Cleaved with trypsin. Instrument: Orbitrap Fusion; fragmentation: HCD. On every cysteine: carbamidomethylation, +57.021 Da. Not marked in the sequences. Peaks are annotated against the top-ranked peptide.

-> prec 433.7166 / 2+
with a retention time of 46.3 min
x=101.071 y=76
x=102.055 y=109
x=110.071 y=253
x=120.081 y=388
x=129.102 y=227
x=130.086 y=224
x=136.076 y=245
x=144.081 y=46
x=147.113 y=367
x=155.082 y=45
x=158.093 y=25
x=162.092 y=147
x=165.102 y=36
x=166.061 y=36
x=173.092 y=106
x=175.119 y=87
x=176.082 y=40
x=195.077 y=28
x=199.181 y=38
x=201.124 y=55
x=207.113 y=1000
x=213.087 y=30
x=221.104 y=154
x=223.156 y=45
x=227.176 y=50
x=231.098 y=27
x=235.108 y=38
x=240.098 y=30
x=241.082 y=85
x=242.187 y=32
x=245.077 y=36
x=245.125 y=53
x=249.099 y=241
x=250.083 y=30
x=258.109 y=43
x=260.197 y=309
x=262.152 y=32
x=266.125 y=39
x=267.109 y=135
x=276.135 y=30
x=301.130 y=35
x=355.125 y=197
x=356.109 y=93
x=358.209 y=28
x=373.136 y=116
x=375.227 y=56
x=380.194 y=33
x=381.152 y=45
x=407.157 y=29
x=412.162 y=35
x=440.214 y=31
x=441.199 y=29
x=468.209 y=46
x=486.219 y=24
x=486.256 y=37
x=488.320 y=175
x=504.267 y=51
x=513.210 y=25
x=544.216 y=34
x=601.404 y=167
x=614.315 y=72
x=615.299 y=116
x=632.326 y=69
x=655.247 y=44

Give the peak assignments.
Q immonium 101.071, E immonium 102.055, F immonium 120.081, y1-H2O 129.102, y1-NH3 130.086, y1 147.113, a2 207.113, b2 235.108, int QE-H2O 240.098, y2-H2O 242.187, int ED 245.077, int QE 258.109, y2 260.197, int FQ 276.135, int QED-H2O 355.125, int QED 373.136, y3 375.227, int QEDI 486.219, y4-H2O 486.256, y4 504.267, y5-H2O 614.315, y5-NH3 615.299, y5 632.326

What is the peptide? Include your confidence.
* SFQEDIK | high

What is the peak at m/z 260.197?
m/z 260.197 represents y2, namely the last 2 residues (IK), charge 1+.

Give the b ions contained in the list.
b2.

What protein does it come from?
Peptidase, S41 family (ctpA, D5RD53), residues 106 to 112.

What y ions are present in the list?
y1, y2, y3, y4 and y5.